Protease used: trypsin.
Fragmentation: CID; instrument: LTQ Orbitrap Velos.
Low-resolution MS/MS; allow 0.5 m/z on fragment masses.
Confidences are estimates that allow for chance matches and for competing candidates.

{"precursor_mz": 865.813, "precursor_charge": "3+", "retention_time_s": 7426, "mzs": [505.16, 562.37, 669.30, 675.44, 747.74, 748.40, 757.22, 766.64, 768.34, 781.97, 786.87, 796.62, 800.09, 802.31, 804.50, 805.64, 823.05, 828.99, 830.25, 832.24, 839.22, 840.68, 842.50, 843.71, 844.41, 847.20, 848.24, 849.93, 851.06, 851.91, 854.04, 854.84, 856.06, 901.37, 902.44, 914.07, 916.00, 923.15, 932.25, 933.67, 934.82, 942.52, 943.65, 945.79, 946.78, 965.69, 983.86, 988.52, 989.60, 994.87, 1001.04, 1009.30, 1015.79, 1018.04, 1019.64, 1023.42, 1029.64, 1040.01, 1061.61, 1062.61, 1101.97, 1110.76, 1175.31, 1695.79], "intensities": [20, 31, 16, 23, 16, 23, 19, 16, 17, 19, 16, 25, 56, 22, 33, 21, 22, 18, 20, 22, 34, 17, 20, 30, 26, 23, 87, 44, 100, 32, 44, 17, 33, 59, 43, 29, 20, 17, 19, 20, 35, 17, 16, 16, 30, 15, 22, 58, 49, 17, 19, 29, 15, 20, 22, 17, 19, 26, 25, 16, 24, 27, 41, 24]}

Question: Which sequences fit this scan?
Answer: [+229.1629]-FLTTLQQFGNDISPEIGEK[+229.1629]
Conf.: 99%

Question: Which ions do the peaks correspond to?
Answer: 562.37 -> y3 +GEK[+229.1629], 675.44 -> y4 +I, 804.50 -> y5 +E, 901.37 -> y6 +P, 988.52 -> y7 +S, 768.34 -> y12^2+, 832.24 -> y13^2+ +Q, 933.67 -> b6, 1061.61 -> b7 +Q, 747.74 -> b11^2+, 848.24 -> b13^2+ +IS, 1018.04 -> b16^2+ +PEI, 1110.76 -> b18^2+ +GE, 823.05 -> y13-H2O^2+, 839.22 -> b13-H2O^2+, 805.64 -> y5 isotope, 902.44 -> y6 isotope, 1062.61 -> b7 isotope